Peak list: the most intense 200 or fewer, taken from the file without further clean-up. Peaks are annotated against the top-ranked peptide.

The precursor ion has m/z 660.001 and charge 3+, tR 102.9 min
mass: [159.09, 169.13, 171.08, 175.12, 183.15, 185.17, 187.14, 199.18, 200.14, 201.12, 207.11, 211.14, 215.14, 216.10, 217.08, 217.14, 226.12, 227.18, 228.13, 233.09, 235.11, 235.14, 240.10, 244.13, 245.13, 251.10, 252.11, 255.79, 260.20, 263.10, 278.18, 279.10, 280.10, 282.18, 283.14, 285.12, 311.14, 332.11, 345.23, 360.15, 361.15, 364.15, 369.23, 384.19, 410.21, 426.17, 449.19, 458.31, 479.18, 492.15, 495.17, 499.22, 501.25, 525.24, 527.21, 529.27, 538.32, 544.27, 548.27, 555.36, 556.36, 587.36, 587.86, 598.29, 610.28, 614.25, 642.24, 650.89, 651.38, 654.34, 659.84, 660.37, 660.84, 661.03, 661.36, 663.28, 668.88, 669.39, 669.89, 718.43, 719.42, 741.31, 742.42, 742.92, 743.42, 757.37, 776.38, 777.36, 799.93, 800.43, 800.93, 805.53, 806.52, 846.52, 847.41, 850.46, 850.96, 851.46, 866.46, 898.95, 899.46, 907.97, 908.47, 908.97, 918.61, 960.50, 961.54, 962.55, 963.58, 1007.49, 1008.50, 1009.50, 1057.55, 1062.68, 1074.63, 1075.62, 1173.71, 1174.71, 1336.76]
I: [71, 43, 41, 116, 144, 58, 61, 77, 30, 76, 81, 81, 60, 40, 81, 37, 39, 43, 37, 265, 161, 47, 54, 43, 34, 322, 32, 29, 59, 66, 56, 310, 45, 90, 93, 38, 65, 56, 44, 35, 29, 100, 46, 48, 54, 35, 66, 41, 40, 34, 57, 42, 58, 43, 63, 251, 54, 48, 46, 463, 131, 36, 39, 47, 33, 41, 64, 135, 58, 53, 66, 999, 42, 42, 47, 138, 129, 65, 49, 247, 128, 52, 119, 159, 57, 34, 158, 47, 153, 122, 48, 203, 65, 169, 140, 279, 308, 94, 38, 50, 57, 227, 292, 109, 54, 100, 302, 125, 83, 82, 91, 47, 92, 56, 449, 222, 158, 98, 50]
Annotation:
mz,ion
175.12,y1
345.23,y3
458.31,y4
555.36,y5
278.18,y5++
718.43,y6
846.52,y7
961.54,y8
1074.63,y9
1173.71,y10
587.36,y10++
1336.76,y11
668.88,y11++
742.42,y12++
799.93,y13++
850.46,y14++
907.97,y15++
279.10,b2
495.17,b4
642.24,b5
898.95,y15-H2O++
251.10,a2
614.25,a5
183.15,internal PL-CO
211.14,internal PL
217.08,internal DT
235.11,internal DF-CO
244.13,internal DK
263.10,internal DF
282.18,internal PLA
283.14,internal FY-CO
311.14,internal FY
332.11,internal DTD
364.15,internal TDF
410.21,internal FYV
426.17,internal DFY
479.18,internal DTDF
525.24,internal DFYV
527.21,internal TDFY
252.11,a2 isotope
280.10,b2 isotope
556.36,y5 isotope
587.86,y10++ isotope
669.39,y11++ isotope
669.89,y11++ 2nd isotope
719.42,y6 isotope
742.92,y12++ isotope
743.42,y12++ 2nd isotope
800.43,y13++ isotope
800.93,y13++ 2nd isotope
850.96,y14++ isotope
851.46,y14++ 2nd isotope
899.46,y15-H2O++ isotope
908.47,y15++ isotope
908.97,y15++ 2nd isotope
1075.62,y9 isotope
1174.71,y10 isotope
Sequence: YDTDFYVLDKYPLAVR - 99%
Chemical formula: C94H136N20O27 | Monoisotopic mass: 1976.9884 Da | Cleavages seen: 14 of 15 | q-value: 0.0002

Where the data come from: The sample material stems from Cricetulus griseus. The sample: strain: CHO-K1 (monoclonal antibody producing); material: cells; medium: SFM-II; treatment: 37 °C (no shift). The peptides come from proteins digested with trypsin. Mass spectrometer: Orbitrap Eclipse. Fragmentation method: HCD.